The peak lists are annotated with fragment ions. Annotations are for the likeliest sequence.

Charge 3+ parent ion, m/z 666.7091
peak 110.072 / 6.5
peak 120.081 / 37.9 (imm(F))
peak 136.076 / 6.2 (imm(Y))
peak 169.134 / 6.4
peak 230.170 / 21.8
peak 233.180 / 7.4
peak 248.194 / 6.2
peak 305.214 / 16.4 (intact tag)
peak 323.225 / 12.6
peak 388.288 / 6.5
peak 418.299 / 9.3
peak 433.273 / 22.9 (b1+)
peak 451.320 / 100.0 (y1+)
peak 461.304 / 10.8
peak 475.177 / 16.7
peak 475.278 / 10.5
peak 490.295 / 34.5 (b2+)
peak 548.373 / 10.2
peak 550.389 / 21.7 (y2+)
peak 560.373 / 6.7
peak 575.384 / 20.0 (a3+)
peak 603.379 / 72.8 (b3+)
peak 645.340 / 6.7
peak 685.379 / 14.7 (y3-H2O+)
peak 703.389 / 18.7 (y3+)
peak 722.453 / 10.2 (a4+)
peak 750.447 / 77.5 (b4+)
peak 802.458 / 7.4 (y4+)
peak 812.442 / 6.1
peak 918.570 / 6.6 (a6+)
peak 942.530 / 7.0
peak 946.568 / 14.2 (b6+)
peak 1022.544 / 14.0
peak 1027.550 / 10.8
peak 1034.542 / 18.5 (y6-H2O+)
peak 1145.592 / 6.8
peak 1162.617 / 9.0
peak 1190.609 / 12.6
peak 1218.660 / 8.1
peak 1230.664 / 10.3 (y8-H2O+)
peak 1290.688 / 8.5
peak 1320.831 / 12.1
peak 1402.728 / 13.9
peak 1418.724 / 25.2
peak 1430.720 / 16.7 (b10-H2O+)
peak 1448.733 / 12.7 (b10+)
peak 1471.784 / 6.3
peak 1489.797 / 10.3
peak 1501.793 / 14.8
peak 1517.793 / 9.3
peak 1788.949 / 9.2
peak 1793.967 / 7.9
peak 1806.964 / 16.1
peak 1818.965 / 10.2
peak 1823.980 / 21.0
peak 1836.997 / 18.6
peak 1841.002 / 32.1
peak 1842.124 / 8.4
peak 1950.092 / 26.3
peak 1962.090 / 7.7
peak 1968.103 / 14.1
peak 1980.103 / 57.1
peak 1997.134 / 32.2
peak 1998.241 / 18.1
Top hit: [TMTpro]-QGIFPVSYVEVK[TMTpro] + an aluminium ion in place of three protons (+23.958 Da) (site open)
Estimated probability: 90%
Organism: Python bivittatus | Measured neutral mass: 1997.105 Da

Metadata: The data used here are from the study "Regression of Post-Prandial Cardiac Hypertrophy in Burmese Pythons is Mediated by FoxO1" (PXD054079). The biological material was derived from Python bivittatus. Conditions of this sample: material: heart ventricle tissue; mixed: pooled feeding timepoints (TMT multiplex). Digestion enzyme: trypsin. These spectra were measured on Q Exactive HF-X. Multiply charged fragments may be listed at their singly charged m/z, since the data were charge-deconvoluted.